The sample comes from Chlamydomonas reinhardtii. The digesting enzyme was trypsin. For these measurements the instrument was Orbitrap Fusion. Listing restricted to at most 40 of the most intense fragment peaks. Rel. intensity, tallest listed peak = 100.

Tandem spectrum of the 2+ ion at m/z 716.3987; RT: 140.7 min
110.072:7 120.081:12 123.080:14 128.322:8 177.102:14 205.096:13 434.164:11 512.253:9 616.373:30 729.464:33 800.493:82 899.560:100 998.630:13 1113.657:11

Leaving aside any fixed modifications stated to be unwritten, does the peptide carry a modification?
No, there is none to report.

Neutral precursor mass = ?
1430.783 Da, found by subtracting 1.00728 from the m/z and multiplying the difference by 2.

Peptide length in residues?
14 residues in total.

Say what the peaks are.
y6 = 616.373 | y7 +L = 729.464 | y8 +A = 800.493 | y9 +V = 899.560 | y10 +V = 998.630 | y11 +D = 1113.657 | b2 +GF = 205.096 | b4 +ND = 434.164 | a2 = 177.102 | immonium F = 120.081

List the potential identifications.
GFNDVVALATGVLR [almost certain, 99%]

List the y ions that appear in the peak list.
y6, y7, y8, y9, y10 and y11.

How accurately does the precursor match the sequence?
The calculated m/z equals 716.4014; accordingly, the error equals -3.7 ppm.